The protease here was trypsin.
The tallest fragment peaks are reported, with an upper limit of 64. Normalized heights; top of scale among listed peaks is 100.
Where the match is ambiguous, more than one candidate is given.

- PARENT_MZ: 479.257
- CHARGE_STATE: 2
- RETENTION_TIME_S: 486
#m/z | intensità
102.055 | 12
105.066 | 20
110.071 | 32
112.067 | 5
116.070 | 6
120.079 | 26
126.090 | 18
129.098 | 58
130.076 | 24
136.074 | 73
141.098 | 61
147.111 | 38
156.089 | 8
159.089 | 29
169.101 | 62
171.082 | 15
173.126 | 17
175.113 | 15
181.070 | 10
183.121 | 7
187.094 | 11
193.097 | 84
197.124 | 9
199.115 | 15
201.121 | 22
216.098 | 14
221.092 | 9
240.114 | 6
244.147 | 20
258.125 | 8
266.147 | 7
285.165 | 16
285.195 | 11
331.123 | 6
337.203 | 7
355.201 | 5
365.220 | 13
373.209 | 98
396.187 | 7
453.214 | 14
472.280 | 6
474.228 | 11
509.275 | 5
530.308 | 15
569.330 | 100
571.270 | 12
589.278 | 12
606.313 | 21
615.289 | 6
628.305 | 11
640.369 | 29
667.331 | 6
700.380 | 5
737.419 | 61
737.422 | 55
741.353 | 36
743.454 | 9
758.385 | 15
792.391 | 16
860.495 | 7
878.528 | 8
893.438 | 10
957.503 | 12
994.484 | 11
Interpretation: GYPAPVPEK
Estimated probability: 0.99
Chemical formula: C45H68N10O13 | Calculated mass: 956.4967 Da | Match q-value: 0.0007 | Neutral mass: 956.499 Da | Residues whose order the peaks leave open: G1-Y2, P7-E8
Fragment assignments: {"102.06": "E immonium", "136.07": "Y immonium", "147.11": "y1", "193.10": "a2", "221.09": "b2", "285.17": "y5++", "355.20": "y3-H2O", "365.22": "int PAPV", "373.21": "y3", "472.28": "y4", "569.33": "y5", "640.37": "y6", "737.42": "y7", "957.50": "prec"}